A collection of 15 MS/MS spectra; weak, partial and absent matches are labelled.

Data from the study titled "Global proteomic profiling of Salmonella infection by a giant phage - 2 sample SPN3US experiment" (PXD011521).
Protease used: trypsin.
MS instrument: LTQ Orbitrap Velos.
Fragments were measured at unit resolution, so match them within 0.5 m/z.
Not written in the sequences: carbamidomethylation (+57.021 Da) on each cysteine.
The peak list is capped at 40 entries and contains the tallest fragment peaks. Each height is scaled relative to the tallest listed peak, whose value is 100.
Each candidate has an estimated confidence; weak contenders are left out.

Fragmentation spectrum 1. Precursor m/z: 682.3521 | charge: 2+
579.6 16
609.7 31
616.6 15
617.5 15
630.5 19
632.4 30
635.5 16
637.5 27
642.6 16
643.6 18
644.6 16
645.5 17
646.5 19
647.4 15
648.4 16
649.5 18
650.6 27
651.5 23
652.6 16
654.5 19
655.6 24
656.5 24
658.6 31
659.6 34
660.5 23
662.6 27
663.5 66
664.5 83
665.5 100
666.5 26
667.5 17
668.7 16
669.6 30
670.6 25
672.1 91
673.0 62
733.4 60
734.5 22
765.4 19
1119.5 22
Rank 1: unknown

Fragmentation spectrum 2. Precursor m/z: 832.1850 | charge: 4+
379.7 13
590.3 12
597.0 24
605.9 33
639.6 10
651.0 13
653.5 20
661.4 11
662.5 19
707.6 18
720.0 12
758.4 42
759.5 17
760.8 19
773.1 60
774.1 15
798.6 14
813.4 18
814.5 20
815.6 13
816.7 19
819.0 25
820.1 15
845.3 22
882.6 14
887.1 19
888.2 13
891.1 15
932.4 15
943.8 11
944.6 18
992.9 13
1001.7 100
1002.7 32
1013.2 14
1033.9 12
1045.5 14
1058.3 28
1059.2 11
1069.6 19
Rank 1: IITHPNFNGNTLDNDIM(+15.99)LIKLSSPATLNSR
Match confidence: 0.90
PTMs: oxidation on M17
Chemical formula: C144H237N41O47S
Order not fixed by the main ion series: I1-K20, T26-R30
Labelled peaks: 590.3 y5; 661.4 y6; 758.4 y7; 379.7 y7^2+; 845.3 y8; 932.4 y9; 1045.5 y10; 759.5 y7 iso1

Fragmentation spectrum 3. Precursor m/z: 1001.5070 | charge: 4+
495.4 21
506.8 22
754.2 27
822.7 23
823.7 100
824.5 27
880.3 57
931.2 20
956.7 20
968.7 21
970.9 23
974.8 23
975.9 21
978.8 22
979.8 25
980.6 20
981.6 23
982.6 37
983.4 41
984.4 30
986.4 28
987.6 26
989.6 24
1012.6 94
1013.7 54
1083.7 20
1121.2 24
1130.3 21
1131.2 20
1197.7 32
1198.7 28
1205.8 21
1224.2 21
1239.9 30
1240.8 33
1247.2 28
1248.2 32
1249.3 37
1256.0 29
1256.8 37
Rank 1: no reliable match

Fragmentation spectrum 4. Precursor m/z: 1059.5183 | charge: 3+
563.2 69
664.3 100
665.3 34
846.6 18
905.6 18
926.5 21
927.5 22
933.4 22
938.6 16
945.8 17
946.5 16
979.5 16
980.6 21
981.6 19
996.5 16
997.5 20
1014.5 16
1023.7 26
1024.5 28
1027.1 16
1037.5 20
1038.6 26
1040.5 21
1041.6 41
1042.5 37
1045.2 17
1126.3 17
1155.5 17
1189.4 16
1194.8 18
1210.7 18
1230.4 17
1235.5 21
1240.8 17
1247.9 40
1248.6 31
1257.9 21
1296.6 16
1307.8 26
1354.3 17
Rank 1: no confident match

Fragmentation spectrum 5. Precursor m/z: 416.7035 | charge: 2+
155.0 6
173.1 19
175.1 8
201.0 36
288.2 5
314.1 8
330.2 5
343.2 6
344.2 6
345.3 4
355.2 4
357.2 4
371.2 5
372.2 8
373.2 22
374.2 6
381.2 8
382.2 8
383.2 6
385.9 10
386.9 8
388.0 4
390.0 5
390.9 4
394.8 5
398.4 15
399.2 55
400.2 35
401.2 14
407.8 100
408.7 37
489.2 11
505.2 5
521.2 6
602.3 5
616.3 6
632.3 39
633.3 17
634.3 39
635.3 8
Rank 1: no confident match

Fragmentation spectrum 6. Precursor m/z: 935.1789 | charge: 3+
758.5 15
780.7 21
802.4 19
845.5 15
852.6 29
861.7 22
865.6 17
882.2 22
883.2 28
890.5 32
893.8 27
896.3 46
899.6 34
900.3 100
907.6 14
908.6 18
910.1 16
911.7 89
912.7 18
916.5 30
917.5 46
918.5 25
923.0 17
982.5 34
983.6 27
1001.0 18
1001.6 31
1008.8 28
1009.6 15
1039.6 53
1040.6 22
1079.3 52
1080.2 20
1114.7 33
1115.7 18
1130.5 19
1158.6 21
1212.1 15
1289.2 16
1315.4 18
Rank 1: no reliable match

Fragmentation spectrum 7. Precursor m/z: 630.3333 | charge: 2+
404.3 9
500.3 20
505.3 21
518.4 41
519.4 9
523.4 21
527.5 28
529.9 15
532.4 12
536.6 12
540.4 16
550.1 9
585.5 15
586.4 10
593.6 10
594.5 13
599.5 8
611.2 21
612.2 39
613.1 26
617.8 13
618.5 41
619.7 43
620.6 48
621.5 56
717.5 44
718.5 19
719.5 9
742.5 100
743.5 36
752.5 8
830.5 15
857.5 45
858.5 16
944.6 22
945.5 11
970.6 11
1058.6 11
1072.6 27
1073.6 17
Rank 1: MGTLDPLGTNIK
Match confidence: 0.85
Alternative assignments: anything else 0.15
PTMs: none
Chemical formula: C54H94N14O18S
Order not fixed by the main ion series: M1-G2, P6-L7, G8-K12
Labelled peaks: 532.4 y5; 742.5 y7; 857.5 y8; 970.6 y9; 536.6 y10^2+; 518.4 b5; 500.3 b5-H2O; 621.5 precursor-H2O^2+; 519.4 b5 iso1; 743.5 y7 iso1; 858.5 y8 iso1

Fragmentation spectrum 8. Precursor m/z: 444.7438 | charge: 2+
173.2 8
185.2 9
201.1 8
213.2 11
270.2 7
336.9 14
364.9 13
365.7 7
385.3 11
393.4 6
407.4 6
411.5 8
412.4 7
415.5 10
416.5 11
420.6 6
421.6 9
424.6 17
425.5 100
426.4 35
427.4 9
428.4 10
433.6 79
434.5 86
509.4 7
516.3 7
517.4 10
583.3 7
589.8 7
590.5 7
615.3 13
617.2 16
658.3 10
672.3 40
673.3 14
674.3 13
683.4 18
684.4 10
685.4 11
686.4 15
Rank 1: no confident match

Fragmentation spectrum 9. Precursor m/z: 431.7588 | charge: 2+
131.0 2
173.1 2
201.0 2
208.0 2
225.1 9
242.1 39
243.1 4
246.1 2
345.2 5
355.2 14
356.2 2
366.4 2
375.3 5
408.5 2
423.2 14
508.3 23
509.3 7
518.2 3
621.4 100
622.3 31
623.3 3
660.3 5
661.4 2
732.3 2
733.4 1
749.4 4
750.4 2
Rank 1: IQLYVAR
Match confidence: 0.95
PTMs: none
Chemical formula: C40H67N11O10
Order not fixed by the main ion series: A6-R7
Labelled peaks: 246.1 y2; 345.2 y3; 508.3 y4; 621.4 y5; 749.4 y6; 375.3 y6^2+; 242.1 b2; 355.2 b3; 518.2 b4; 732.3 y6-NH3; 225.1 b2-NH3; 660.3 a6; 356.2 b3 iso1; 509.3 y4 iso1; 622.3 y5 iso1; 733.4 y6-NH3 iso1; 750.4 y6 iso1

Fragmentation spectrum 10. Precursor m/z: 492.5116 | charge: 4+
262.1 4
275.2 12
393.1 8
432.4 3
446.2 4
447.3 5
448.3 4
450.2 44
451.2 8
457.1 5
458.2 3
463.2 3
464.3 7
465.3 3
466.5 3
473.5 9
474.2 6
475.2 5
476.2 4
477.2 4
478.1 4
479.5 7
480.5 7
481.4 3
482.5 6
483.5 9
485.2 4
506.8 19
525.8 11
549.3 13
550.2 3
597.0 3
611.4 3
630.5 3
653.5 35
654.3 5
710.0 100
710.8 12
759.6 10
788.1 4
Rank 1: LGEFHHFNLPLLVGMSR
Match confidence: 0.95
PTMs: none
Chemical formula: C91H139N25O22S
Order not fixed by the main ion series: L1-F4, H5-L11, S16-R17
Labelled peaks: 262.1 y2; 393.1 y3; 450.2 y4; 549.3 y5; 275.2 y5^2+; 447.3 b4; 653.5 b11^2+; 710.0 b12^2+; 759.6 b13^2+; 506.8 b13^3+; 525.8 b14^3+; 451.2 y4 iso1

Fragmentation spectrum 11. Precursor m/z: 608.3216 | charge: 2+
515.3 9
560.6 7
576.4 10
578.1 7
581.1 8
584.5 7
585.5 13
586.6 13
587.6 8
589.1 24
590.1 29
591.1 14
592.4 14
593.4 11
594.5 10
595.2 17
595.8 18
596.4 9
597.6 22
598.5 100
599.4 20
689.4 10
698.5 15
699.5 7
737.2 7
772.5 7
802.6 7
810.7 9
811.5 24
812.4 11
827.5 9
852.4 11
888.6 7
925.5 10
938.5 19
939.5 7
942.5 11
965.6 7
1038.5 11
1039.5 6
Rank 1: no reliable match

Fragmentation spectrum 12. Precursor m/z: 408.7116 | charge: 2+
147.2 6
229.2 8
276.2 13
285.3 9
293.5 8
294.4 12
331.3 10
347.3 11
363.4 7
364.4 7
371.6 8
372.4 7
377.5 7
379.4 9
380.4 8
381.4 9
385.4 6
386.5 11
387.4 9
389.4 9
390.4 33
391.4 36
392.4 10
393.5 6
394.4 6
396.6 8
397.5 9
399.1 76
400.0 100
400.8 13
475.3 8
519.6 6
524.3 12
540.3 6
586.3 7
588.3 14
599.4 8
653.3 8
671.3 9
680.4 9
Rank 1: unassigned

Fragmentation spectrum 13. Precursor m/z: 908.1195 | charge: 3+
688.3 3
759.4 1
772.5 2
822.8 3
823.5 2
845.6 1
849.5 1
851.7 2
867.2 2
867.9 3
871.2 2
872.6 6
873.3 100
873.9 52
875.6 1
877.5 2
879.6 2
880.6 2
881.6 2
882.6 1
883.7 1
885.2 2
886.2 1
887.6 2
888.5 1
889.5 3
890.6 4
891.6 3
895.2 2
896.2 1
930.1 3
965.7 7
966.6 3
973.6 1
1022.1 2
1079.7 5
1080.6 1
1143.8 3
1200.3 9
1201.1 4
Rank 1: no confident match

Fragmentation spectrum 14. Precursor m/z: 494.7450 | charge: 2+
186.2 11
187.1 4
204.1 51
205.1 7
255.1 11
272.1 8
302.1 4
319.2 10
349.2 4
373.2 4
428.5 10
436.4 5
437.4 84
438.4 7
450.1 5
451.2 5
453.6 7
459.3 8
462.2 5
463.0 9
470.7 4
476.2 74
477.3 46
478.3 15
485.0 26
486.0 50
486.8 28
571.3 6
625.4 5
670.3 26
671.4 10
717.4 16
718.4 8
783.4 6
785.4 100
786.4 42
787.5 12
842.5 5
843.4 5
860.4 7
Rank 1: DRPMAVDGK
Match confidence: 0.90
PTMs: none
Chemical formula: C40H69N13O14S
Order not fixed by the main ion series: P3-A5
Labelled peaks: 204.1 y2; 319.2 y3; 717.4 y7; 437.4 y8^2+; 272.1 b2; 571.3 b5; 670.3 b6; 785.4 b7; 842.5 b8; 186.2 y2-H2O; 302.1 y3-NH3; 428.5 y8-H2O^2+; 255.1 b2-NH3; 486.0 precursor-H2O^2+; 671.4 b6 iso1; 718.4 y7 iso1; 786.4 b7 iso1

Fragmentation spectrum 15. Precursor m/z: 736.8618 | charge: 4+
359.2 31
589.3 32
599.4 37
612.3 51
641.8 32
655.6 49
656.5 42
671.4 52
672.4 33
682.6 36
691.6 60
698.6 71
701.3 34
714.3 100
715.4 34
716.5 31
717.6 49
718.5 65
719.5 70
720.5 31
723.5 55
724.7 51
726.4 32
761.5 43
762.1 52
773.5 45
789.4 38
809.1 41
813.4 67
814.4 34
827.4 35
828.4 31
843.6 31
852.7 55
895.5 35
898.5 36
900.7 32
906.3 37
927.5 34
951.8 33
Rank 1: no confident match